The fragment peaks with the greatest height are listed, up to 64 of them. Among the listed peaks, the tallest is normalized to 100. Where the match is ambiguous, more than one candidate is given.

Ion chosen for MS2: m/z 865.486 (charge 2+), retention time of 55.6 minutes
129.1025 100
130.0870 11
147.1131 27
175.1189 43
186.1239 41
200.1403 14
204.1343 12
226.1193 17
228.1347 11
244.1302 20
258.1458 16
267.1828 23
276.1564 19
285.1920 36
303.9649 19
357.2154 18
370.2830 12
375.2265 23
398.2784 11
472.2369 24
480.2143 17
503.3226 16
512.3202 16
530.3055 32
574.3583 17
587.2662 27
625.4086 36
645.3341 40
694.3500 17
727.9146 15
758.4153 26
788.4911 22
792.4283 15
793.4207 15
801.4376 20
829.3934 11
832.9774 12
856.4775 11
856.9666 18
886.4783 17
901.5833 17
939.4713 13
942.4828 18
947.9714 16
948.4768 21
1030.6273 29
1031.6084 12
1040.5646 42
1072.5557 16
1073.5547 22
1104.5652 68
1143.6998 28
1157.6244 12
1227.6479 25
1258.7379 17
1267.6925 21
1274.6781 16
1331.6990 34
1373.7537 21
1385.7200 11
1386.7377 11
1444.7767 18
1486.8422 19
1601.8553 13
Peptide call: KDIDDLELTLAKVEK
Confidence in the match: 99%
Chemical formula: C76H132N18O27
Identified fragments: 129.10 y1-H2O, 130.09 y1-NH3, 147.11 y1, 226.12 b2-H2O, 244.13 b2, 258.15 y2-H2O, 276.16 y2, 357.22 b3, 375.23 y3, 472.24 b4, 503.32 y4, 574.36 y5, 587.27 b5, 727.91 b13++, 788.49 y7, 792.43 b14++, 801.44 y14++, 829.39 b7, 856.48 parent-H2O++, 856.97 parent-NH3++, 901.58 y8, 942.48 b8, 1030.63 y9, 1143.70 y10, 1227.65 b11, 1258.74 y11, 1373.75 y12, 1486.84 y13, 1601.86 y14

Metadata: Organism(s): Mus musculus. Proteins were cut into peptides with trypsin. Fragmentation: HCD; instrument: Q Exactive HF.